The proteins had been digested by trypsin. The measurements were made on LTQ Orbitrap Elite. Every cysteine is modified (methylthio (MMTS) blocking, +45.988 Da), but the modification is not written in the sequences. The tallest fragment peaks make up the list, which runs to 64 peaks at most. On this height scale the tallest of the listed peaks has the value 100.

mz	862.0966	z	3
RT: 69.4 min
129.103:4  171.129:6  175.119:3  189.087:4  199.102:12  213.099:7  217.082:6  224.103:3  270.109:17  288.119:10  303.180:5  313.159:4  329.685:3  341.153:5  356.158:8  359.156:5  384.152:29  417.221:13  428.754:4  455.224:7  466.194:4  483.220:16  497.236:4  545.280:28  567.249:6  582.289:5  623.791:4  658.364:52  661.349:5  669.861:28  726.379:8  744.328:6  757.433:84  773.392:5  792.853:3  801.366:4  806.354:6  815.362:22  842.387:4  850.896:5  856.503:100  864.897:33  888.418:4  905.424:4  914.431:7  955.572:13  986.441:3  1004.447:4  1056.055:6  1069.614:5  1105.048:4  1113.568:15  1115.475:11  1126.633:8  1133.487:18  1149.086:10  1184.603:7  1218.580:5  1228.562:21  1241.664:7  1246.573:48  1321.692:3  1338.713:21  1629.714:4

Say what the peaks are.
175.119 y1
303.180 y2
417.221 y3
545.280 y4
658.364 y5
329.685 y5^2+
757.433 y6
856.503 y7
428.754 y7^2+
955.572 y8
1069.614 y9
1126.633 y10
1241.664 y11
1338.713 y12
669.861 y12^2+
1056.055 y18^2+
1113.568 y19^2+
1149.086 y20^2+
1184.603 y21^2+
217.082 b2
288.119 b3
359.156 b4
744.328 b7
1004.447 b9
1133.487 b10
567.249 b10^2+
1246.573 b11
623.791 b11^2+
1629.714 b15
815.362 b15^2+
864.897 b16^2+
914.431 b17^2+
1321.692 y12-NH3
661.349 y12-NH3^2+
1105.048 y19-NH3^2+
270.109 b3-H2O
986.441 b9-H2O
1115.475 b10-H2O
1228.562 b11-H2O
806.354 b15-H2O^2+
905.424 b17-H2O^2+
189.087 a2
1218.580 a11
384.152 internal PDGN
483.220 internal PDGNV
582.289 internal PDGNVV

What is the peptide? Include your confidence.
ESAAS[Formyl]NRPYELPDGNVVVIQNQR [high, 90%]

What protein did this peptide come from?
Actin (POCTA_138.1.T0990091, A0A8S1WNC1, Paramecium octaurelia), residues 232 to 254.

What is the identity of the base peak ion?
m/z: 856.503 | Ion: y7 | Description: the last 7 residues (VVIQNQR), charge 1+

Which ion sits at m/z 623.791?
The peak at m/z 623.791 is assigned to b11^2+, which represents the first 11 residues (ESAASNRPYEL), charge 2+.

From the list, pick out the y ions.
y1, y2, y3, y4, y5, y6, y7, y8, y9, y10, y11, y12, y18, y19, y20 and y21.